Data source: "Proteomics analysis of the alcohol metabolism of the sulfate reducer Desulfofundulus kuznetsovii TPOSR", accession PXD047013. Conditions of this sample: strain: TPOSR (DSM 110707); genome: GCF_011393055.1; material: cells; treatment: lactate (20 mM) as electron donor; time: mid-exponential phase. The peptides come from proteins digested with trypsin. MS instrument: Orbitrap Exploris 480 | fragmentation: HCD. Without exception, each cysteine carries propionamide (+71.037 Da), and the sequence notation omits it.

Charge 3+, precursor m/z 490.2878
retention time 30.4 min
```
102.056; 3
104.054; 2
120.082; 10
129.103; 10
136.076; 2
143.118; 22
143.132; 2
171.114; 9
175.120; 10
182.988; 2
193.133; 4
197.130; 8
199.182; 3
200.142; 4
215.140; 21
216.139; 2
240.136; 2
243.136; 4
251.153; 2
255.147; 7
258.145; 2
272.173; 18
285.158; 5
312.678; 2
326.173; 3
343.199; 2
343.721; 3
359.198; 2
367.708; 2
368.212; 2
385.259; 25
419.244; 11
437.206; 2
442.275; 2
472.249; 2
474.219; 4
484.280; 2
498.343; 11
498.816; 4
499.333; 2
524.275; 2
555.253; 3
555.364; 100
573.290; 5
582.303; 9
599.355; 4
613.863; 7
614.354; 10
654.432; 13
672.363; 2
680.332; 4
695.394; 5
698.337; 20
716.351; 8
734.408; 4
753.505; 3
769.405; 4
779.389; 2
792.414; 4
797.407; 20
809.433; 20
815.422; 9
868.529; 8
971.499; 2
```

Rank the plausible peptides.
ELTEKDVVGILPR, firm, 99%

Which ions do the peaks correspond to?
a1 = 102.06; int. GI-CO = 143.12; int. GI = 171.11; y1 = 175.12; y3++ = 193.13; a2 = 215.14; int. EK-H2O = 240.14; b2 = 243.14; y2-NH3 = 255.15; int. EK = 258.15; y2 = 272.17; b3-H2O = 326.17; int. KDV = 343.20; y3 = 385.26; int. TEKD = 474.22; parent-H2O+++ = 484.28; y4 = 498.34; y9++ = 498.82; y5 = 555.36; y11++ = 613.86; y6 = 654.43; b6-H2O = 698.34; b6 = 716.35; y7 = 753.51; b7-H2O = 797.41; b7 = 815.42; y8 = 868.53

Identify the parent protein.
ATP-dependent 6-phosphofructokinase (pfkA, A0A1M6DFJ2, Desulfofundulus thermosubterraneus), residues 58 to 70.

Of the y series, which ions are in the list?
y1, y2, y3, y4, y5, y6, y7, y8, y9 and y11.

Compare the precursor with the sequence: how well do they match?
The calculated m/z is 490.2838, so the error is +8.1 ppm.

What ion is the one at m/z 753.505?
That peak, m/z 753.505, is y7: the last 7 residues (VVGILPR), charge 1+.